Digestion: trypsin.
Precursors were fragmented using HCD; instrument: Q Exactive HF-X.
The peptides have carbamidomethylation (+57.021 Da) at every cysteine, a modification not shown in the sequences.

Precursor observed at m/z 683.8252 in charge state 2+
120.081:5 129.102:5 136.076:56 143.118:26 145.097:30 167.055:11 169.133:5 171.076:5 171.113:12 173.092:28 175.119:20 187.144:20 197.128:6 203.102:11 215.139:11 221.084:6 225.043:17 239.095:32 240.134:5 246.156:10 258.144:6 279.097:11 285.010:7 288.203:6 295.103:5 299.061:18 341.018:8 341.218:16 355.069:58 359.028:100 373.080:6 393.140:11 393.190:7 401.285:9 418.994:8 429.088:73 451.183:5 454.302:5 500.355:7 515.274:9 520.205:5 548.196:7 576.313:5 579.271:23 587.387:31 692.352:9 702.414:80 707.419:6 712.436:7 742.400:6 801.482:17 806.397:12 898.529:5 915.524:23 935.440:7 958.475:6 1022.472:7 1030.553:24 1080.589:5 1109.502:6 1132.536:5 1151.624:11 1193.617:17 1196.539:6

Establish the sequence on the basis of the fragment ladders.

With m/z 683.8252 and charge 2+, the precursor has a neutral mass of 1365.636 Da.

Reading from the C-terminal end, the y series starts at water plus a proton (19.018):
y1 175.119: +156.101 = R
y2 246.156: +71.037 = A
y3 393.190: +147.034 = M(+15.99)
y4 579.271: +186.081 = W
y5 692.352: +113.081 = L/I
y6 806.397: +114.045 = N
y7 935.440: +129.043 = E
y8 1022.472: +87.032 = S
y9 1109.502: +87.030 = S
y10 1196.539: +87.037 = S
Last y -> MH+ (whole peptide): 170.10 = a mass that would fit A + V, or G + L/I

The b-ion series, read from the N-terminus, with a start of 1.007 (one proton):
b2 171.113: +170.106 = a mass that would fit A + V, or G + L/I
b3 258.144: +87.031 = S

Together the steps give (170.106 Da)SSSENLWM(ox)AR, with each open stretch written as its mass. Any L could be I.

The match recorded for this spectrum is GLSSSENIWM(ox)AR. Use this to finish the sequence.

GL accounts for the 170.106 gap (calc. 170.106).
Calculated mass 1365.635 Da; observed 1365.636 Da.

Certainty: 99%
Assignments: 143.118 (a(2)); 171.113 (b(2)); 175.119 (y(1)); 240.134 (b(3)-H2O); 246.156 (y(2)); 258.144 (b(3)); 393.190 (y(3)); 515.274 (y(4)-CH4SO); 579.271 (y(4)); 692.352 (y(5)); 742.400 (y(6)-CH4SO); 806.397 (y(6)); 935.440 (y(7)); 958.475 (y(8)-CH4SO); 1022.472 (y(8)); 1109.502 (y(9)); 1132.536 (y(10)-CH4SO); 1196.539 (y(10))